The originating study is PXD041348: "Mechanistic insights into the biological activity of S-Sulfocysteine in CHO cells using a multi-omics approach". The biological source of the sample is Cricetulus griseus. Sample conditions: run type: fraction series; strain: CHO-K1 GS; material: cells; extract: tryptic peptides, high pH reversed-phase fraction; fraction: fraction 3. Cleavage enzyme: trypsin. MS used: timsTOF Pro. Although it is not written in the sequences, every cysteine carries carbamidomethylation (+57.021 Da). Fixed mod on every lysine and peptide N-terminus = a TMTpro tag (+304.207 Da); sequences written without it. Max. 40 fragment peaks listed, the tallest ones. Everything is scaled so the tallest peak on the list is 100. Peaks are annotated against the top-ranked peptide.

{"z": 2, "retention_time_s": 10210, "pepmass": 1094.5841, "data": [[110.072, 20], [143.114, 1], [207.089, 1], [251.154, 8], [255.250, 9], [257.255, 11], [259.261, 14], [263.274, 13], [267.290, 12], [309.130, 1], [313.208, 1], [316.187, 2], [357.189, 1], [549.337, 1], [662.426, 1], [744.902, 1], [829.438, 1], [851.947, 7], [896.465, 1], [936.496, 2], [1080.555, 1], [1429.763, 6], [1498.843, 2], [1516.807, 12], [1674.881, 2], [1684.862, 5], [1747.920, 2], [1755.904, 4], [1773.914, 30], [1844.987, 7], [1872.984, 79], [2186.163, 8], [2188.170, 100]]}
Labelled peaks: 2188.170 p, 1872.984 b14, 1773.914 b13, 110.072 Imm-H, 1516.807 b11, 1844.987 a14, 851.947 b12++, 1429.763 b10, 1684.862 b12-H2O, 1755.904 b13-H2O, 316.187 y3, 1080.555 b7, 662.426 b3, 549.337 b2, 896.465 y8
Top candidate: MLISSEDVLHSWAVPSL, almost certain
Chemical formula: C93[13C]7H159N21[15N]2O29S
Calculated mass: 2187.1570 Da
Error: -1.5 ppm
Backbone bonds with an ion: 9 of 16
Order not shown by the fragments: M1-L2, S4-D7, V8-L9, P15-L17